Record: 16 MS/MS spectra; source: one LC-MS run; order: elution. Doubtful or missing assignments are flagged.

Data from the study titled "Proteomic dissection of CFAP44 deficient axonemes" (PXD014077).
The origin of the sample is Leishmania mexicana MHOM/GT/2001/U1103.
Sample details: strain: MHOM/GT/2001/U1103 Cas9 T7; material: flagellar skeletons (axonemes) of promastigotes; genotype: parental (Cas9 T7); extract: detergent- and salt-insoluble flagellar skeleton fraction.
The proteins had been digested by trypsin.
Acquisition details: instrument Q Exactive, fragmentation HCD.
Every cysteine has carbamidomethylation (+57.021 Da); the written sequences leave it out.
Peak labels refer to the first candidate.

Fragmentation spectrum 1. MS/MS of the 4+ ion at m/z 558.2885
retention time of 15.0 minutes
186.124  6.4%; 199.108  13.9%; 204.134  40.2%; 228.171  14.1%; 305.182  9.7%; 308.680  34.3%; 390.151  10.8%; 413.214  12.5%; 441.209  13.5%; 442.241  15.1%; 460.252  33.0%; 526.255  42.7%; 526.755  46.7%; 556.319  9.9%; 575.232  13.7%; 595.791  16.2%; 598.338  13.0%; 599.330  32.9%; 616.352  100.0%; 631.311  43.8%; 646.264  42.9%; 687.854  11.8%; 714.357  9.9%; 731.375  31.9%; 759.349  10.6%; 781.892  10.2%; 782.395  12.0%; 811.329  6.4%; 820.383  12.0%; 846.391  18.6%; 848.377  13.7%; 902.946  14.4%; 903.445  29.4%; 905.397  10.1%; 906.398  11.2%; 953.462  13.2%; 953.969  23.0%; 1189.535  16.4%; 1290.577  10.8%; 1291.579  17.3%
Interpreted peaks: 616.352 [y5]; 308.680 [y5(2+)]; 731.375 [y6]; 595.791 [y10(2+)]; 631.311 [y11(2+)]; 687.854 [y12(2+)]; 781.892 [y14(2+)]; 902.946 [y18(2+)]; 953.462 [y19(2+)]; 228.171 [b2]; 598.338 [y5-H2O]; 599.330 [y5-NH3]; 714.357 [y6-NH3]; 199.108 [int PT]; 390.151 [int HHD]; 441.209 [int PTGGGA]; 442.241 [int PTSR]; 782.395 [y14(2+) M+1]; 903.445 [y18(2+) M+1]; 953.969 [y19(2+) M+1]
What it could be:
1) VKPTGGGATSIAGQHHDPTSRR, 90%
Chemical formula: C92H152N34O31
Theoretical neutral mass: 2229.1363 Da
Bonds covered: 9 of 21
Source protein: Uncharacterized protein (LMXM_27_2170, E9AZC3)
Taxon: Leishmania mexicana

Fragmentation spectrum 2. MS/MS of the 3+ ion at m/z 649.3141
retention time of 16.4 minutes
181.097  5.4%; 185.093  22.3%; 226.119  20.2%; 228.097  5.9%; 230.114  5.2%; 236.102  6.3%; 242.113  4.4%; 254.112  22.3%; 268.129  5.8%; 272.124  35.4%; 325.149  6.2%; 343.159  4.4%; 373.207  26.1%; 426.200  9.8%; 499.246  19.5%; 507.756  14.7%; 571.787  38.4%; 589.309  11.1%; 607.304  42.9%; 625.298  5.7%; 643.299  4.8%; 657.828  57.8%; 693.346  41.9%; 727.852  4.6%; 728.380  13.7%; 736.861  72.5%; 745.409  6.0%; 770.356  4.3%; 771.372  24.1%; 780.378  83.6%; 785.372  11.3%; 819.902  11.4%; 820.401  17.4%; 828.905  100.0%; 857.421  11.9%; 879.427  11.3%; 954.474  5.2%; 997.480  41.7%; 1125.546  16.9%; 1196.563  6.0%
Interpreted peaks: 589.309 [y6]; 745.409 [y7]; 373.207 [y7(2+)]; 507.756 [y10(2+)]; 571.787 [y12(2+)]; 607.304 [y13(2+)]; 657.828 [y14(2+)]; 693.346 [y15(2+)]; 736.861 [y16(2+)]; 780.378 [y17(2+)]; 828.905 [y18(2+)]; 879.427 [y19(2+)]; 728.380 [y7-NH3]; 997.480 [y10-NH3]; 499.246 [y10-NH3(2+)]; 1125.546 [y12-NH3]; 727.852 [y16-H2O(2+)]; 771.372 [y17-H2O(2+)]; 819.902 [y18-H2O(2+)]; 272.124 [b3-H2O]; 185.093 [int PS]; 226.119 [int GAP]; 230.114 [int TAG]; 343.159 [int PSSA]; 820.401 [y18-H2O(2+) M+1]
What it could be:
1) STTPSSATAGAPGDRGSAQAR, 99%
Chemical formula: C76H128N28O32
Theoretical neutral mass: 1944.9249 Da
Bonds covered: 11 of 20
Source protein: ATP-dependent RNA helicase (LMXM_31_2230, E9B304)
Taxon: Leishmania mexicana

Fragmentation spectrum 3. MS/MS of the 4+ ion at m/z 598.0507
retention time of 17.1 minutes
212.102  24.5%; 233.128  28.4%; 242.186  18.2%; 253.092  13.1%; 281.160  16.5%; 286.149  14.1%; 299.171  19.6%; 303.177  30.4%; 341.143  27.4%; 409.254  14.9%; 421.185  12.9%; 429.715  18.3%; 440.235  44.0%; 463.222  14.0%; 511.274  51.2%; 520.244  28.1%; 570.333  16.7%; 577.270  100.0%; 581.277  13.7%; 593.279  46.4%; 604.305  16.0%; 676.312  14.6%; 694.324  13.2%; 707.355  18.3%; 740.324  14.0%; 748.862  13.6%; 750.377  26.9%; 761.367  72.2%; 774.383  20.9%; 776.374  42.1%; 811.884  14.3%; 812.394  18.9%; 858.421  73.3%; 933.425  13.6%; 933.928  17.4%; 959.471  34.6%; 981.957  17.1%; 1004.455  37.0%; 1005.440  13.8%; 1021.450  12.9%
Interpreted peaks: 303.177 [y2]; 440.235 [y3]; 511.274 [y4]; 761.367 [y6]; 858.421 [y7]; 429.715 [y7(2+)]; 959.471 [y8]; 776.374 [y13(2+)]; 811.884 [y14(2+)]; 933.425 [y16(2+)]; 981.957 [y17(2+)]; 299.171 [b3]; 286.149 [y2-NH3]; 581.277 [y5-NH3]; 281.160 [b3-H2O]; 409.254 [b4-H2O]; 750.377 [b7-NH3]; 212.102 [int PN]; 242.186 [int LK]; 253.092 [int HD]; 341.143 [int PNE]; 593.279 [int PSRHD]; 694.324 [int PSRHDT]; 933.928 [y16(2+) M+1]
What it could be:
1) QGLKPNEAPSRHDTPYSAHQR, 99%
Chemical formula: C101H157N35O33
Theoretical neutral mass: 2388.1683 Da
Bonds covered: 11 of 20
Source protein: Uncharacterized protein (LMXM_11_1310, E9ANR8)
Taxon: Leishmania mexicana

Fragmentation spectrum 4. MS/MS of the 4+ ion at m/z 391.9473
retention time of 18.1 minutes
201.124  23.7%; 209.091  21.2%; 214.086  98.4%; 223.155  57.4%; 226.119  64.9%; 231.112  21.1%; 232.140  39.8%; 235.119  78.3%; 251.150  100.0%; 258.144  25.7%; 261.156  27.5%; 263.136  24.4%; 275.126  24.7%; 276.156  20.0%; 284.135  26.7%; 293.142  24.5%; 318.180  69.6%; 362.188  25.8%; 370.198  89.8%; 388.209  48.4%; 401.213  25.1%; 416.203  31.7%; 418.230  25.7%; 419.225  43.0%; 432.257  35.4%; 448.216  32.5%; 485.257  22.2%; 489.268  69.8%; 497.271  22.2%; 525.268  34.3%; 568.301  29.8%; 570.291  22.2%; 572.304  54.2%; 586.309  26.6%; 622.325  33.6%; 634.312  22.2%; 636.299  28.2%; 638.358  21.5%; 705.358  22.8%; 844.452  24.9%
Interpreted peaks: 261.156 [y2]; 318.180 [y3]; 419.225 [y4]; 586.309 [b5]; 362.188 [b6(2+)]; 401.213 [y4-H2O]; 568.301 [b5-H2O]; 705.358 [b6-H2O]
What it could be:
1) TPHLHHLYM[Oxidation]TGNK, 90%
Chemical formula: C69H105N21O19S
Theoretical neutral mass: 1563.7616 Da
Bonds covered: 5 of 12
Source protein: Uncharacterized protein (LMXM_31_3010, E9B384)
Taxon: Leishmania mexicana

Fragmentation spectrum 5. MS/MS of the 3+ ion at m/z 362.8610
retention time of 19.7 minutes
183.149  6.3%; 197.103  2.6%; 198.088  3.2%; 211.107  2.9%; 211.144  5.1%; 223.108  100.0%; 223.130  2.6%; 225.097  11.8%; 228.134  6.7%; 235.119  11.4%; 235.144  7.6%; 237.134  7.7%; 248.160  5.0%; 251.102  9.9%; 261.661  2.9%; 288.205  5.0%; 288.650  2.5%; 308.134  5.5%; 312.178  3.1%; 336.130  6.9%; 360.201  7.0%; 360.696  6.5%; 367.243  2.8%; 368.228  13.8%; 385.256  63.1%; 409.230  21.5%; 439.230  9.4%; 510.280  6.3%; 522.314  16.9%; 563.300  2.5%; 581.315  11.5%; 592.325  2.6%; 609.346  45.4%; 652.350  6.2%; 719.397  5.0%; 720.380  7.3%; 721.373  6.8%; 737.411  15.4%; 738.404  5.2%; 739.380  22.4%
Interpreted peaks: 288.205 [y2]; 385.256 [y3]; 522.314 [y4]; 261.661 [y4(2+)]; 609.346 [y5]; 737.411 [y6]; 251.102 [b2]; 367.243 [y3-H2O]; 368.228 [y3-NH3]; 592.325 [y5-NH3]; 719.397 [y6-H2O]; 720.380 [y6-NH3]; 360.201 [y6-H2O(2+)]; 360.696 [y6-NH3(2+)]; 223.108 [a2]; 183.149 [int PL-CO]; 197.103 [int SH-CO]; 211.144 [int PL]; 225.097 [int SH]; 228.134 [int VQ]; 235.119 [int HP]
What it could be:
1) SYVQSHPLR, 99%
Chemical formula: C48H75N15O14
Theoretical neutral mass: 1085.5618 Da
Bonds covered: 6 of 8
Source protein: Uncharacterized protein (LMXM_14_0260, E9APL9)
Taxon: Leishmania mexicana
Probable second peptide in the scan: YSVSAATPHR, 3+, precursor 363.52. Ions: 312.178 [y2]; 409.230 [y3]; 510.280 [y4]; 581.315 [y5]; 652.350 [y6]; 739.380 [y7]

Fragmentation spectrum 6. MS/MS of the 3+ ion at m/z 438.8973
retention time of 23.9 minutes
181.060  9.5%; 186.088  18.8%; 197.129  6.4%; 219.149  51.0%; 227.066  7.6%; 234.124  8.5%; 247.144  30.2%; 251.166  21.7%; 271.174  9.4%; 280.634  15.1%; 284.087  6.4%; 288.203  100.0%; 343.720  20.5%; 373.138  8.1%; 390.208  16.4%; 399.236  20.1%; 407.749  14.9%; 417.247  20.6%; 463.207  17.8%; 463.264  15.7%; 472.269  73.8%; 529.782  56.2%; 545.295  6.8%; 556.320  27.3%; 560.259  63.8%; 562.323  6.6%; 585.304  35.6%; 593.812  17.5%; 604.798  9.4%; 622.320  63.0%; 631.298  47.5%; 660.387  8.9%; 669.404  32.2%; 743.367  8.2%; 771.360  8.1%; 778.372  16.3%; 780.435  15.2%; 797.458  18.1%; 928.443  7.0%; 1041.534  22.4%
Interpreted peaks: 288.203 [y2]; 417.247 [y3]; 343.720 [y5(2+)]; 407.749 [y6(2+)]; 472.269 [y7(2+)]; 529.782 [y8(2+)]; 593.812 [y9(2+)]; 622.320 [y10(2+)]; 271.174 [y2-NH3]; 399.236 [y3-H2O]; 556.320 [y4-NH3]; 669.404 [y5-NH3]; 797.458 [y6-NH3]; 463.264 [y7-H2O(2+)]; 1041.534 [y8-NH3]; 585.304 [y9-NH3(2+)]; 186.088 [int GQ]
What it could be:
1) AGQDEQLRELR, 99%
Chemical formula: C53H91N19O20
Theoretical neutral mass: 1313.6688 Da
Bonds covered: 8 of 10
Source protein: Flagellar protofilament ribbon protein-like protein (LMXM_10_1190, E9ANC9)
Taxon: Leishmania mexicana

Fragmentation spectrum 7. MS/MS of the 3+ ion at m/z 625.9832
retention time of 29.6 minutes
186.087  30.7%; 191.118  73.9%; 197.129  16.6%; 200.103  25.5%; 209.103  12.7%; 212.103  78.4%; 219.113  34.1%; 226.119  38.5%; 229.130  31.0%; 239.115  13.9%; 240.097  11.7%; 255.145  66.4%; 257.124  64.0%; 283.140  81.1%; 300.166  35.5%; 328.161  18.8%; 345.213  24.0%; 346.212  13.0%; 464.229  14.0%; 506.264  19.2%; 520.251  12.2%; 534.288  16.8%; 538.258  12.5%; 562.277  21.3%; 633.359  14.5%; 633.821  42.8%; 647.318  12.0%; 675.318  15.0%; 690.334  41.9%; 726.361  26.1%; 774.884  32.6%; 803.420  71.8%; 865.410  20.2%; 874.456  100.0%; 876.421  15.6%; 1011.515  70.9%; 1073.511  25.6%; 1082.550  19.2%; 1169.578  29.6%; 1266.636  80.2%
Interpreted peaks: 562.277 [y4]; 690.334 [y5]; 803.420 [y6]; 874.456 [y7]; 1011.515 [y8]; 506.264 [y8(2+)]; 1082.550 [y9]; 1169.578 [y10]; 1266.636 [y11]; 633.821 [y11(2+)]; 726.361 [y14(2+)]; 774.884 [y15(2+)]; 200.103 [b3]; 257.124 [b4]; 328.161 [b5]; 865.410 [b12]; 1073.511 [b14]; 239.115 [b4-H2O]; 464.229 [b7-H2O]; 229.130 [a4]; 300.166 [a5]; 186.087 [int GGA]; 209.103 [int AH]; 212.103 [int PGG]; 226.119 [int GAP]; 283.140 [int GAPG]
What it could be:
1) GAAGAPGGAPSAHALQQQMR, 99%
Chemical formula: C77H126N28O25S
Theoretical neutral mass: 1874.9170 Da
Bonds covered: 12 of 19
Source protein: Ras-related protein rab-5 (LMXM_18_1130, E9ARQ0)
Taxon: Leishmania mexicana

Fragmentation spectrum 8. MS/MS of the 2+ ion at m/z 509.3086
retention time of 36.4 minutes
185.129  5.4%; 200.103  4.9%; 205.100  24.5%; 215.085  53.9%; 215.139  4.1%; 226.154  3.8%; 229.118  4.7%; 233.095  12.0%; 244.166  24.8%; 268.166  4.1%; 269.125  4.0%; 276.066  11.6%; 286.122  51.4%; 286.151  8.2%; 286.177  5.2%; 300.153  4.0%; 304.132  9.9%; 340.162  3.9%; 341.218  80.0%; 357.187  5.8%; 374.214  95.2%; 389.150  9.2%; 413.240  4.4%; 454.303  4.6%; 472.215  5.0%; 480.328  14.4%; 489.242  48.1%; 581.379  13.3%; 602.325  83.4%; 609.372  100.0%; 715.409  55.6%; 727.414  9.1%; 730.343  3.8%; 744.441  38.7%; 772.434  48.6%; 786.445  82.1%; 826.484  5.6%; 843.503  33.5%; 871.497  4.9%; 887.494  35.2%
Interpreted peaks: 480.328 [b4]; 609.372 [b5]; 772.434 [b6]; 871.497 [b7]; 374.214 [y6-NH3(2+)]; 843.503 [y7-H2O]; 581.379 [a5]; 744.441 [a6]
What it could be:
1) RPLLEYVK, 95%
Chemical formula: C48H80N12O12
Theoretical neutral mass: 1016.6019 Da
Bonds covered: 4 of 7
Source protein: TOG domain-containing protein (LMXM_18_0820, E9ARL9)
Taxon: Leishmania mexicana
Probable second peptide in the scan: MTALLDAQR, 2+, precursor 509.77. Ions: 233.095 [b2]; 304.132 [b3]; 489.242 [y4]; 602.325 [y5]; 715.409 [y6]; 786.445 [y7]; 887.494 [y8]

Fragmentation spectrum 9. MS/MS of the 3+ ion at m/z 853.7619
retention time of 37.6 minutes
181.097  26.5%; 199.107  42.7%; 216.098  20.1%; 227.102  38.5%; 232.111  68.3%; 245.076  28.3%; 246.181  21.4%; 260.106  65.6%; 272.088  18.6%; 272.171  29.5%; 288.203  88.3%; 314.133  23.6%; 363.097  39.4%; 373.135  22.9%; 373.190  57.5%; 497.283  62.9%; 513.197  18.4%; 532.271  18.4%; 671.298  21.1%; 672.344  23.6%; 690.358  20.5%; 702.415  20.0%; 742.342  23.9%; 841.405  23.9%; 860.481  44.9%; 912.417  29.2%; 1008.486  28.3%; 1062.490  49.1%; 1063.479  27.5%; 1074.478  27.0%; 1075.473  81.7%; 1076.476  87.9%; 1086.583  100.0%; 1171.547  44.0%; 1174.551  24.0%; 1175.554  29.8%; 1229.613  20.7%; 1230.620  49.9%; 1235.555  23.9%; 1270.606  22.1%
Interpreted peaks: 246.181 [y2]; 702.415 [y7]; 860.481 [y9]; 1086.583 [y11]; 373.135 [b4]; 1062.490 [b11]; 841.405 [b18-H2O(2+)]; 1063.479 [b23-H2O(2+)]; 314.133 [int DPT]
What it could be:
1) AGEDPTPHGSLPTAAAPESASQAAVVK, 60%
2) something unlisted, 40%

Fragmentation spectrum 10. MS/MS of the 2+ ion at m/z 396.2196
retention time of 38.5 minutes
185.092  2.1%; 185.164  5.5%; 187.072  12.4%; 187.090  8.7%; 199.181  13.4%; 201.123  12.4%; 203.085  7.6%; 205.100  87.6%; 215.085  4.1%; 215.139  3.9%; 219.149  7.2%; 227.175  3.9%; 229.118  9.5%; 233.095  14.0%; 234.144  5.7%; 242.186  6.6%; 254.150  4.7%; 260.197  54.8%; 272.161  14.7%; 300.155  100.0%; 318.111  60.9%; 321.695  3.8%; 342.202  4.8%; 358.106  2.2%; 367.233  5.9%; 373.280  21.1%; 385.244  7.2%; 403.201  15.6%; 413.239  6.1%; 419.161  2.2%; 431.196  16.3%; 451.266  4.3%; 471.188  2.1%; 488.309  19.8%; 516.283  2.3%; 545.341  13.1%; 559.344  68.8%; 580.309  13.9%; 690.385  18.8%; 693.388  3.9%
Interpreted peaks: 260.197 [y2]; 373.280 [y3]; 488.309 [y4]; 559.344 [y5]; 690.385 [y6]; 233.095 [b2]; 419.161 [b4]; 242.186 [y2-H2O]; 215.085 [b2-H2O]; 205.100 [a2]; 187.072 [int AD]; 199.181 [int LI-CO]; 201.123 [int DL-CO]; 203.085 [int MA]; 227.175 [int LI]; 229.118 [int DL]; 300.155 [int ADL]; 318.111 [int MAD]; 342.202 [int DLI]; 413.239 [int ADLI]; 431.196 [int MADL]
What it could be:
1) TMADLIK, 99%
Chemical formula: C34H62N8O11S
Theoretical neutral mass: 790.4259 Da
Bonds covered: 5 of 6
Source protein: Phosphatidylinositol 4-phosphate 5-kinase (LMXM_05_1080, E9AKL5)
Taxon: Leishmania mexicana

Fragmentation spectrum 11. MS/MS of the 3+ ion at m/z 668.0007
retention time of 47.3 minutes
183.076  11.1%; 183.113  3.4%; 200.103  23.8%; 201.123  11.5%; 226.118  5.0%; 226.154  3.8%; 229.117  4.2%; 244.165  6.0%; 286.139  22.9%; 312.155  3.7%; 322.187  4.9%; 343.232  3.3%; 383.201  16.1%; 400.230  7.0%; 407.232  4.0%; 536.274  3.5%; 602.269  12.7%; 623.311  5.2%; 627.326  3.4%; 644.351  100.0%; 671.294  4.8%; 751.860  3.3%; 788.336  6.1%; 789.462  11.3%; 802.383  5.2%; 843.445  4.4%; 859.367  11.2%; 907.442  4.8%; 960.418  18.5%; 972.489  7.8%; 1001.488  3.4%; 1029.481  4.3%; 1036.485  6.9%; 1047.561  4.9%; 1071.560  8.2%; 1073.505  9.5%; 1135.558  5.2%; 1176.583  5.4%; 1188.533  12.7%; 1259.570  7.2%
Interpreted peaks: 400.230 [y3]; 644.351 [y5]; 623.311 [y10(2+)]; 751.860 [y13(2+)]; 802.383 [y14(2+)]; 286.139 [b3]; 383.201 [y3-NH3]; 627.326 [y5-NH3]; 907.442 [y16-H2O(2+)]; 1001.488 [parent(2+)]; 201.123 [int DL-CO]; 226.118 [int PQ]; 229.117 [int DL]; 312.155 [int VDP]
What it could be:
1) VADLTAADACRVDPFPQR, 90%
Chemical formula: C85H136N26O28S
Theoretical neutral mass: 2000.9738 Da
Bonds covered: 6 of 17
Source protein: 5-methyltetrahydropteroyltriglutamate--homocysteine S-methyltransferase (LMXM_30_0010, E9B1E9)
Taxon: Leishmania mexicana

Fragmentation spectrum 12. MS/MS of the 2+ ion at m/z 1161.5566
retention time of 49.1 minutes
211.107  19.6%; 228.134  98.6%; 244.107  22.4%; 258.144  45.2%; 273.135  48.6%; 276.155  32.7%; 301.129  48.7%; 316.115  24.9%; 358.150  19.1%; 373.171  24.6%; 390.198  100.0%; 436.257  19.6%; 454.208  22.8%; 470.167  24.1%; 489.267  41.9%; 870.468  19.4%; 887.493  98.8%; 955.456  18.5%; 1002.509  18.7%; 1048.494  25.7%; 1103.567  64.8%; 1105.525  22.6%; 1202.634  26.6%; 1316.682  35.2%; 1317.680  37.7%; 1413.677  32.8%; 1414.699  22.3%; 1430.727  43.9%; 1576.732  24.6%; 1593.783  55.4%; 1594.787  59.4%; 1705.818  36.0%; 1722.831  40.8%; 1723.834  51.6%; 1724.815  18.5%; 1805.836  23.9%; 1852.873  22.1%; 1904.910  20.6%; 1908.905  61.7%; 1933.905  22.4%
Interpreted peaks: 276.155 [y2]; 390.198 [y3]; 489.267 [y4]; 887.493 [y7]; 1002.509 [y8]; 1103.567 [y9]; 1202.634 [y10]; 1316.682 [y11]; 1430.727 [y12]; 1593.783 [y13]; 1722.831 [y14]; 1908.905 [y16]; 228.134 [b2]; 258.144 [y2-H2O]; 373.171 [y3-NH3]; 870.468 [y7-NH3]; 1705.818 [y14-NH3]; 211.107 [b2-NH3]; 454.208 [b4-NH3]; 244.107 [int WG]; 273.135 [int NW-CO]; 301.129 [int NW]; 316.115 [int GEE]; 358.150 [int NWG]; 1317.680 [y11 M+1]; 1594.787 [y13 M+1]; 1723.834 [y14 M+1]
What it could be:
1) INWGEEYNNVTDRELVNEK, 99%
Chemical formula: C100H152N28O36
Theoretical neutral mass: 2321.0924 Da
Bonds covered: 13 of 18
Source protein: Uncharacterized protein (LMXM_08_1100, E9AMI0)
Taxon: Leishmania mexicana

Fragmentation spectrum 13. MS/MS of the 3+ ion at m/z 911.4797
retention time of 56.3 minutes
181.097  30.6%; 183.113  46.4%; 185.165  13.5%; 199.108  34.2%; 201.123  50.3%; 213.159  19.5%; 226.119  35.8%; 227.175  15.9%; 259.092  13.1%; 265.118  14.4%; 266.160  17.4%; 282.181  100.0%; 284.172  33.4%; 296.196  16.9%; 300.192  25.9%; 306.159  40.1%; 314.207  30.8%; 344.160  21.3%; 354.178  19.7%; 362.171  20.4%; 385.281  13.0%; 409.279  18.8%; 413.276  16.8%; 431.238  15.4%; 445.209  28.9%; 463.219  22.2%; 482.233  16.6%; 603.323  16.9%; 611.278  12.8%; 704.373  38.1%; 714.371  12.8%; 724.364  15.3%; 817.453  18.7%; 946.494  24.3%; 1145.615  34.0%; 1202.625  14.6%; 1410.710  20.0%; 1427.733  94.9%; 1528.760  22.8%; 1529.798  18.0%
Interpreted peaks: 284.172 [y2]; 431.238 [y3]; 603.323 [y5]; 704.373 [y6]; 817.453 [y7]; 946.494 [y8]; 1202.625 [y10]; 1427.733 [y12]; 714.371 [y12(2+)]; 1528.760 [y13]; 201.123 [b2]; 300.192 [b3]; 413.276 [b4]; 266.160 [y2-H2O]; 1410.710 [y12-NH3]; 183.113 [b2-H2O]; 282.181 [b3-H2O]; 385.281 [a4]; 181.097 [int PT-H2O]; 185.165 [int VL-CO]; 199.108 [int PT]; 213.159 [int VL]; 226.119 [int PQ]; 227.175 [int LL]; 265.118 [int TY]; 296.196 [int TVL-H2O]; 314.207 [int TVL]; 344.160 [int PTY-H2O]; 354.178 [int PQQ]; 362.171 [int PTY]; 463.219 [int PTYT]; 482.233 [int PQQQ]; 611.278 [int PQQQE]; 724.364 [int PQQQEI]
What it could be:
1) VTVLLTSEPTYTPQQQEITTAFHK, 99%
Chemical formula: C123H194N30O40
Theoretical neutral mass: 2731.4069 Da
Bonds covered: 12 of 23
Source protein: Dynein heavy chain (LMXM_33_3880, E9B5I1)
Taxon: Leishmania mexicana

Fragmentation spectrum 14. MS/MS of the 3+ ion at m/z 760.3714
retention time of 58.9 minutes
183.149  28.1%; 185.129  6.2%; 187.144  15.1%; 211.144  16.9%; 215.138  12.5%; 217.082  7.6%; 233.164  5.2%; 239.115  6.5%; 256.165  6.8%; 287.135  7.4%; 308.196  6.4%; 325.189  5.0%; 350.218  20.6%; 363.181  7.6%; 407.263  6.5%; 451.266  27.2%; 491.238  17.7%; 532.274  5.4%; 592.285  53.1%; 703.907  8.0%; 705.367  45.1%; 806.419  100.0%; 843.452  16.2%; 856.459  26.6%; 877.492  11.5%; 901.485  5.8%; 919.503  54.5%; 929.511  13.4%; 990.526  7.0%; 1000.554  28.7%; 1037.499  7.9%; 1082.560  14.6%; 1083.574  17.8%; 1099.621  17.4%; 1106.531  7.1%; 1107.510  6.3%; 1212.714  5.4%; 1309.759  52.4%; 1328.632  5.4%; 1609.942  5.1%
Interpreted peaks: 363.181 [y3]; 491.238 [y4]; 592.285 [y5]; 705.367 [y6]; 806.419 [y7]; 919.503 [y8]; 1082.560 [y9]; 350.218 [b3]; 451.266 [b4]; 1037.499 [b9]; 901.485 [y8-H2O]; 183.149 [int PL-CO]; 187.144 [int LT-CO]; 211.144 [int PL]; 215.138 [int LT]; 217.082 [int TD]; 239.115 [int HT]; 287.135 [int TQG]
What it could be:
1) LVHTPLTDCCYLTLTQGMR, 99%
Chemical formula: C97H159N27O30S3
Theoretical neutral mass: 2278.0908 Da
Bonds covered: 10 of 18
Source protein: Cytoplasmic dynein 2 heavy chain 1 (LMXM_33_4160, E9B5L1)
Taxon: Leishmania mexicana

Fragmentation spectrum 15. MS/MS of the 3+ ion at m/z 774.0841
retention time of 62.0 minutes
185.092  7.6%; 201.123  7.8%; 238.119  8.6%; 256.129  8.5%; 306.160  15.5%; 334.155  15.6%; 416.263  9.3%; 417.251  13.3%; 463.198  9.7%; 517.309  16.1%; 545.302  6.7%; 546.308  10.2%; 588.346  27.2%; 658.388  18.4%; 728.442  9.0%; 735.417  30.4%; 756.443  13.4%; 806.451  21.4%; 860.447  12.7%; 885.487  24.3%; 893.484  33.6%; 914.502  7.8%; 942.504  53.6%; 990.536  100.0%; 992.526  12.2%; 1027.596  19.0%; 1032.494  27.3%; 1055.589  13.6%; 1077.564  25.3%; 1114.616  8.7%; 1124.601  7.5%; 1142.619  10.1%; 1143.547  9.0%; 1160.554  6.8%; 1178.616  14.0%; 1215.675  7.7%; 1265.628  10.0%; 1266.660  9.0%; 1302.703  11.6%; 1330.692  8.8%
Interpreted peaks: 416.263 [y4]; 517.309 [y5]; 588.346 [y6]; 735.417 [y7]; 806.451 [y8]; 893.484 [y9]; 990.536 [y10]; 1077.564 [y11]; 1178.616 [y12]; 546.308 [b4]; 756.443 [b6]; 885.487 [b7]; 942.504 [b8]; 1055.589 [b9]; 1142.619 [b10]; 1330.692 [b12]; 1124.601 [b10-H2O]; 728.442 [a6]; 1027.596 [a9]; 1302.703 [a12]; 185.092 [int SP]; 201.123 [int LS]; 238.119 [int PSA-H2O]; 256.129 [int PSA]
What it could be:
1) LFREPIEGLSTSPSAFATGLAR, 99%
Chemical formula: C104H166N28O32
Theoretical neutral mass: 2319.2223 Da
Bonds covered: 14 of 21
Source protein: Chorein N-terminal domain-containing protein (LMXM_16_0780, E9AQN7)
Taxon: Leishmania mexicana

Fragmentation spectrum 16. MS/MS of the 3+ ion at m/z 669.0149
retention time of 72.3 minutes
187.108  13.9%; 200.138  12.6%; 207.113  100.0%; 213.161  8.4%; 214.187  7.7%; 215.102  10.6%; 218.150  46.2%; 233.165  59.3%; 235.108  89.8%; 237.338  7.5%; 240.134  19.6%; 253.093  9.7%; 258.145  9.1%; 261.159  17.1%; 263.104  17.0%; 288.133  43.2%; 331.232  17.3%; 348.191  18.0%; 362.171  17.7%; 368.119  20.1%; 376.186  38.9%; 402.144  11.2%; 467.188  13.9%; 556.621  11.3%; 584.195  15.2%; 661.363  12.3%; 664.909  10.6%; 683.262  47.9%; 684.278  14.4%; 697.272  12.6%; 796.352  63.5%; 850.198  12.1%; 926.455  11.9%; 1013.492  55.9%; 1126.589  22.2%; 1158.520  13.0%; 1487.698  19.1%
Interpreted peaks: 218.150 [y2]; 331.232 [y3]; 926.455 [y8]; 1013.492 [y9]; 1126.589 [y10]; 258.145 [b3]; 200.138 [y2-H2O]; 240.134 [b3-H2O]
What it could be:
1) VASFLFDVLSEHDDVIAK, 90%
Chemical formula: C92H141N21O29
Theoretical neutral mass: 2004.0204 Da
Bonds covered: 6 of 17
Source protein: Immunodominant antigen (LMXM_14_0930, E9APT8)
Taxon: Leishmania mexicana